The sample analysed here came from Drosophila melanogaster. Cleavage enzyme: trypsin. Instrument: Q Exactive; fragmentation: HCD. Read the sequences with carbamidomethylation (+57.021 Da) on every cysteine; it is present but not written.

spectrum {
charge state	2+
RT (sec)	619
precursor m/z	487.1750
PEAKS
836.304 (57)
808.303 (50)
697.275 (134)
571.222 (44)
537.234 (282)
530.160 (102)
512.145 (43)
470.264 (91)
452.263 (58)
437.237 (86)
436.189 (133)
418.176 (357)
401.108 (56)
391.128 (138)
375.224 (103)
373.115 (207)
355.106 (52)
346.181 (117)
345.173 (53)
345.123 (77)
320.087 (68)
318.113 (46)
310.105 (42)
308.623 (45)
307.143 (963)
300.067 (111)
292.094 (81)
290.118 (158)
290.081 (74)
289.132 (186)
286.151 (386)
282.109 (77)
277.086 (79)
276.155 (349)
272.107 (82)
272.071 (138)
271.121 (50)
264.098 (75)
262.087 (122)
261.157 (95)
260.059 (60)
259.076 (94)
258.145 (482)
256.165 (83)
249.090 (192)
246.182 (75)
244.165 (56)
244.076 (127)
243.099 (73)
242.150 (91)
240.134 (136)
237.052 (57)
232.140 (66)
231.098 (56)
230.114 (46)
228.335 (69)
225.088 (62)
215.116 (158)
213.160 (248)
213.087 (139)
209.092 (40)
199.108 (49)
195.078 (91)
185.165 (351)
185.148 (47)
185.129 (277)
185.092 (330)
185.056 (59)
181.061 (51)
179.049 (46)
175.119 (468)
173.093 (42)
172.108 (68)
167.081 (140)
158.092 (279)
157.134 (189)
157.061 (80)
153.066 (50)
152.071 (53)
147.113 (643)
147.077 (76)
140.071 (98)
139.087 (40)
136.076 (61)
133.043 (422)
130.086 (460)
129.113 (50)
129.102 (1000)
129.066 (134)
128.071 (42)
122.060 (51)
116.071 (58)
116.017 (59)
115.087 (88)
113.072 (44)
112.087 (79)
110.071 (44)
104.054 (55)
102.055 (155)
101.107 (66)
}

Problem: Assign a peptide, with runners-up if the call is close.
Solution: M[Oxidation]ECTECK
Reliability: 0.98

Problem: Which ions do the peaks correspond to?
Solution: 101.107 (K immonium); 102.055 (E immonium); 104.054 (M immonium); 129.102 (y1-H2O); 130.086 (y1-NH3); 133.043 (C(cam) immonium); 147.113 (y1); 213.087 (b2-CH4SO); 249.090 (a2); 259.076 (b2-H2O); 277.086 (b2); 289.132 (y2-H2O); 290.118 (y2-NH3); 307.143 (y2); 391.128 (internal ECT); 418.176 (y3-H2O); 436.189 (y3); 537.234 (y4); 697.275 (y5); 808.303 (y6-H2O)